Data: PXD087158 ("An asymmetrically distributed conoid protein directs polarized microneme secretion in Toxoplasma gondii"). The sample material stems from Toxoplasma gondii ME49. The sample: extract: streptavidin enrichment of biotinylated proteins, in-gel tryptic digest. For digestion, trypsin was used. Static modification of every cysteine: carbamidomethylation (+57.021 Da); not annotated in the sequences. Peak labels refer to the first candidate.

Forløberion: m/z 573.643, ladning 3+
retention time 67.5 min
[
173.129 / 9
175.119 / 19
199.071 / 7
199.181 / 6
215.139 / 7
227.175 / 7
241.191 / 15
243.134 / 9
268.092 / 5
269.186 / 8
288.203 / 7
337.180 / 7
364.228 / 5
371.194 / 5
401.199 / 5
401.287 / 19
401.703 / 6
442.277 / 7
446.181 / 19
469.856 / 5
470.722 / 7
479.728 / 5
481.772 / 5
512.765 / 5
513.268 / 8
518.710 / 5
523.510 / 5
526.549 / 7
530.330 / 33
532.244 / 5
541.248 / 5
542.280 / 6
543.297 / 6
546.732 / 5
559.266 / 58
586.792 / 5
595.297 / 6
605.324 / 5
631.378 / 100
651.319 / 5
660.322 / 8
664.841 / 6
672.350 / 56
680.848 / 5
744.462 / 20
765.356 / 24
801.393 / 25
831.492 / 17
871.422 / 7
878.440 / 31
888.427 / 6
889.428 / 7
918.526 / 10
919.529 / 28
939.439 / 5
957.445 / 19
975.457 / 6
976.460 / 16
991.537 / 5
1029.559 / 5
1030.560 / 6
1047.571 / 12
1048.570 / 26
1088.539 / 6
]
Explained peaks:
- y1, 175.12
- int LI-CO, 199.18
- int IT, 215.14
- int LI, 227.18
- int EL, 243.13
- y2, 288.20
- b6^2, 401.20
- y3, 401.29
- b3, 446.18
- y4, 530.33
- b4, 559.27
- b10^2, 595.30
- y5, 631.38
- b5, 672.35
- y6, 744.46
- b6, 801.39
- y7, 831.49
- b7, 888.43
- y8, 918.53
- b8-H2O, 957.45
- b8, 975.46
- y9-H2O, 1029.56
- y9-H2O 13C, 1030.56
- y9, 1047.57
- b9, 1088.54
Best hit: RCELIESSITELLR (confidence 0.99)
Chemical formula: C72H127N21O25S | Theoretical neutral mass: 1717.9033 Da | Bonds covered: 11 of 13 | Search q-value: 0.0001 | Neutral mass: 1717.907 Da | Order not fixed by the main ion series: R1-E3